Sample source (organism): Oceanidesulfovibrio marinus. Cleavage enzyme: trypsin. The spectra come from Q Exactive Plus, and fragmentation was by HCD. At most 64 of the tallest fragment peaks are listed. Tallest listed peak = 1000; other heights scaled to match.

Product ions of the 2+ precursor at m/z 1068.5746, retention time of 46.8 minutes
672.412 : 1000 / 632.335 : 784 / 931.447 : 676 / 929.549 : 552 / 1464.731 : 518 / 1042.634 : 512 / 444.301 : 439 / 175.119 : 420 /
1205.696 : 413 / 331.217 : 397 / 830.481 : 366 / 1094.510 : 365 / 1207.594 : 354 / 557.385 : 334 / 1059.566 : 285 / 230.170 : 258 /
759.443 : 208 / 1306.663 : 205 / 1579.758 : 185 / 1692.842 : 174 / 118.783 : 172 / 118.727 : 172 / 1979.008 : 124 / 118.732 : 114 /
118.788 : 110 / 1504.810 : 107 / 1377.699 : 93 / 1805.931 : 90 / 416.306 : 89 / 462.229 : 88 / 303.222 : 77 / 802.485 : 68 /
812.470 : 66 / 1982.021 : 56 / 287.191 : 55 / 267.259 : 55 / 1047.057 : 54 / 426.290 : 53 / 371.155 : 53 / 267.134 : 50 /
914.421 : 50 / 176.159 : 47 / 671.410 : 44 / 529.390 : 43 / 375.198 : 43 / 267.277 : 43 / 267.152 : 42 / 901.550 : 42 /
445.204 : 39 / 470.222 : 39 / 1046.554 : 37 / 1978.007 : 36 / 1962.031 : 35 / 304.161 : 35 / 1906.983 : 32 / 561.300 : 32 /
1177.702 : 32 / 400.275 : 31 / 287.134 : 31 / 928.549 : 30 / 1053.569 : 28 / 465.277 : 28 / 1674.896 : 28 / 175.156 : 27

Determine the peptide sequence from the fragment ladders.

Precursor m/z = 1068.5746, charge = 2+, neutral mass = 2135.135 Da.

The y ions, taken from the C-terminus, build up from water plus a proton (19.018):
y1 175.119: +156.101 = R
y2 304.161: +129.042 = E
y3 375.198: +71.037 = A
y4 462.229: +87.031 = S
y5 561.300: +99.071 = V
y6 632.335: +71.035 = A
y? 931.447: +299.112 = a stretch that the mass alone does not identify
y? 1094.510: +163.063 = Y
y? 1207.594: +113.084 = L/I
y? 1306.663: +99.069 = V
y? 1377.699: +71.036 = A
y? 1464.731: +87.032 = S
y? 1579.758: +115.027 = D
y? 1692.842: +113.084 = L/I
y? 1805.931: +113.089 = L/I
Delta mass, final y ion to intact peptide (MH+): 330.21 = T with the terminal +229.16

b ions in order from the N-terminus, measured from a proton (1.007):
b1 331.217: +330.210 = T with the terminal +229.16
b2 444.301: +113.084 = L/I
b3 557.385: +113.084 = L/I
b4 672.412: +115.027 = D
b5 759.443: +87.031 = S
b6 830.481: +71.038 = A
b7 929.549: +99.068 = V
b8 1042.634: +113.085 = L/I
b9 1205.696: +163.062 = Y
b? 1504.810: +299.114 = a stretch that the mass alone does not identify
b? 1962.031: +457.221 = a stretch that the mass alone does not identify
What remains between the final b ion and the whole peptide (MH+, less water)? 156.10 = R

From these steps alone: [TMT6plex]-TLLDSAVLY(299.114 Da)AVSAER. I and L are not distinguished.

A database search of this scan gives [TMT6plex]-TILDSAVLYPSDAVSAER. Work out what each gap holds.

299.114: PSD, 299.112 by calculation
Its calculated mass is 2135.131 Da, and the precursor gives 2135.135.

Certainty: 99%
Assignments: 672.412 b(4), 632.335 y(6), 931.447 y(9), 929.549 b(7), 1464.731 y(14), 1042.634 b(8), 444.301 b(2), 175.119 y(1), 1205.696 b(9), 331.217 b(1), 830.481 b(6), 1094.510 y(10), 1207.594 y(11), 557.385 b(3), 1059.566 parent-H2O++, 230.170 whole tag, 759.443 b(5), 1306.663 y(12), 1579.758 y(15), 1692.842 y(16), 1504.810 b(12), 1377.699 y(13), 1805.931 y(17), 416.306 a(2), 462.229 y(4), 303.222 a(1), 802.485 a(6), 812.470 b(6)-H2O, 426.290 b(2)-H2O, 371.155 int PSDA, 914.421 y(9)-NH3, 529.390 a(3), 375.198 y(3), 901.550 a(7), 445.204 y(4)-NH3, 470.222 int PSDAV, 1962.031 b(17), 304.161 y(2), 561.300 y(5), 1177.702 a(9), 287.134 y(2)-NH3